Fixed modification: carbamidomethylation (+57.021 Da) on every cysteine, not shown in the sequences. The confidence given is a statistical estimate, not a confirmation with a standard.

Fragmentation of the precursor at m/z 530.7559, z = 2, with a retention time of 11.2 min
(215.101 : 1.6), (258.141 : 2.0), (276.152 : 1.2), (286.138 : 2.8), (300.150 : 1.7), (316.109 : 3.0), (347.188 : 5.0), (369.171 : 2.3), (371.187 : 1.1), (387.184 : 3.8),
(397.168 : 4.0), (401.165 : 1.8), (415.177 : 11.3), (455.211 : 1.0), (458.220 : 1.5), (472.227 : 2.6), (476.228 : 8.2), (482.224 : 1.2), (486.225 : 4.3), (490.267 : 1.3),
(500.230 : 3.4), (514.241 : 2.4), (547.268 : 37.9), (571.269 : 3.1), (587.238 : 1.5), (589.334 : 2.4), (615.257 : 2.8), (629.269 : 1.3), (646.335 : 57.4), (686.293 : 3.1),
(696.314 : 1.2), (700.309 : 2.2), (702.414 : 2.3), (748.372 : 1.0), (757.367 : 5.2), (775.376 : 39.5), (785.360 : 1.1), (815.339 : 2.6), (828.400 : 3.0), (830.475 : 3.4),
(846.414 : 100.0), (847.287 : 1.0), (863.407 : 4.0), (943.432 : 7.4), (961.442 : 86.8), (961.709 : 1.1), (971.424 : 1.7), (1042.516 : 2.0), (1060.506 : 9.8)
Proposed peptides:
- VDAEVAEAEK, probability 0.99
Modifications: none | Elemental formula: C44H73N11O19 | Theoretical neutral mass: 1059.5084 Da | Observed mass: 1059.497 Da | Stretches of unproven order: E9-K10
Annotation: 846.41 y8 | 961.44 y9 | 646.34 y6 | 775.38 y7 | 547.27 y5 | 415.18 b4 | 1060.51 precursor | 476.23 y4 | 943.43 y9-H2O | 757.37 y7-H2O | 347.19 y3 | 397.17 b4-H2O | 387.18 a4 | 828.40 y8-H2O | 316.11 internal DAE | 286.14 b3 | 472.23 y9-H2O^2 | 514.24 b5 | 258.14 a3 | 401.17 internal AEAE | 300.15 internal AEV | 215.10 b2 | 458.22 y4-H2O | 696.31 b7-H2O | 276.15 y2 | 785.36 b8 | 371.19 internal AEVA

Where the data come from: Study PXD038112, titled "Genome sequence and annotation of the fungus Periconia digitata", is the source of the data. The sample was prepared from Periconia digitata. Sample conditions: strain: Y3 (CNCM I-4278); material: mycelium. The proteins were cleaved with trypsin. Source instrument: timsTOF Pro.